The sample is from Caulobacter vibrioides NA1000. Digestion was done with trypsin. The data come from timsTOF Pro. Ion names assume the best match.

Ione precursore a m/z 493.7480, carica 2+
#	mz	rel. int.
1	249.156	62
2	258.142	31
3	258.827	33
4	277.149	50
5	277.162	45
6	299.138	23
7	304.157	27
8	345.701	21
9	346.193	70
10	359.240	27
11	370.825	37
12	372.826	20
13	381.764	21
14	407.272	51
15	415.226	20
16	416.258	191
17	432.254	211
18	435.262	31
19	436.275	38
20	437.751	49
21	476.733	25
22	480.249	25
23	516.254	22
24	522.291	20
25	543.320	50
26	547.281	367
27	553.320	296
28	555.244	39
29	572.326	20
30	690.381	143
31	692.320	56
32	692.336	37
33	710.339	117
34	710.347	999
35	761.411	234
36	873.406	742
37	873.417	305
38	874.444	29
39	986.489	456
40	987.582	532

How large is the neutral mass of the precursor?
The value is 985.481 Da, the product of (m/z − 1.00728) and 2.

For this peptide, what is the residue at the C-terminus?
R, arginine.

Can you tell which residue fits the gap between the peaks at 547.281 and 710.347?
Spacing 163.066 -> tyrosine (Y), residue mass 163.063.

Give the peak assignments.
* 304.16 = y2
* 432.25 = y3
* 547.28 = y4
* 710.35 = y5
* 873.41 = y6
* 277.15 = b2
* 555.24 = b4
* 415.23 = y3-NH3
* 692.34 = y5-H2O
* 249.16 = a2
* 986.49 = precursor
* 258.14 = internal-KE

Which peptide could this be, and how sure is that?
LYYDKER
Confidence: almost certain

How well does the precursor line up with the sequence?
Calc. m/z 493.7507, error -5.5 ppm.

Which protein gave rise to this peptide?
NADH-quinone oxidoreductase subunit I (nuoI, Q9A6Y4), residues 134 to 140.

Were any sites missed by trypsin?
Missed sites: 1, after K5.

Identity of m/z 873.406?
m/z 873.406 is y6: the last 6 residues (YYDKER), charge 1+.